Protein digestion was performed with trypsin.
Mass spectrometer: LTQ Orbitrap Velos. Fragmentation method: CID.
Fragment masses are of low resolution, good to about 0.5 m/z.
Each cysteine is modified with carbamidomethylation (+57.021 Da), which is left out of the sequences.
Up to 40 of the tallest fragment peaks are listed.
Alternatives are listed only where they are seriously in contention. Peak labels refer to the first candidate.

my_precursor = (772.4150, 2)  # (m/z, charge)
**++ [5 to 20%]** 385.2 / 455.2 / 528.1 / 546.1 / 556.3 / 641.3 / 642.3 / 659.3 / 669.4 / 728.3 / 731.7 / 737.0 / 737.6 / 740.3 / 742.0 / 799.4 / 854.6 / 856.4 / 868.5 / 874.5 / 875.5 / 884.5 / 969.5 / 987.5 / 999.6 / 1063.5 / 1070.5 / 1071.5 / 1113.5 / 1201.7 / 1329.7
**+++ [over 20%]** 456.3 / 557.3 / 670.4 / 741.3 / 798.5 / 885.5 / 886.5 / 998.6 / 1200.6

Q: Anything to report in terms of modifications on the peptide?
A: Yes, a heavy SILAC label on R14.

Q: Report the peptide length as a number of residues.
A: It has 14 residues.

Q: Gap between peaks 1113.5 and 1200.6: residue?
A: The peaks are 87.1 apart, matching serine (S) with residue mass 87.0.

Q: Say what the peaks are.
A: 385.2 (y3), 456.3 (y4), 528.1 (b5-H2O), 557.3 (y5), 641.3 (b6-H2O), 659.3 (b6), 670.4 (y6), 728.3 (b7-H2O), 798.5 (y7), 799.4 (y7 isotope), 856.4 (b8-H2O), 868.5 (y8-NH3), 874.5 (b8), 885.5 (y8), 886.5 (y8 isotope), 969.5 (b9-H2O), 987.5 (b9), 998.6 (y9), 999.6 (y9 isotope), 1070.5 (b10-H2O), 1113.5 (y10), 1200.6 (y11), 1201.7 (y11 isotope), 1329.7 (y12)

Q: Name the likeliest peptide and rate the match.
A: ITESDLSQLTASIR[+10.0083]
ID confidence: 0.99

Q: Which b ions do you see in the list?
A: b6, b8 and b9.

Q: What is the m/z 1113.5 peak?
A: m/z 1113.5 represents y10, namely the last 10 residues (DLSQLTASIR), charge 1+.

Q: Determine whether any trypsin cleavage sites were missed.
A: Missed sites: 0.

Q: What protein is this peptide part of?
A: Filamin-C (FLNC, Q14315), residues 1969 to 1982.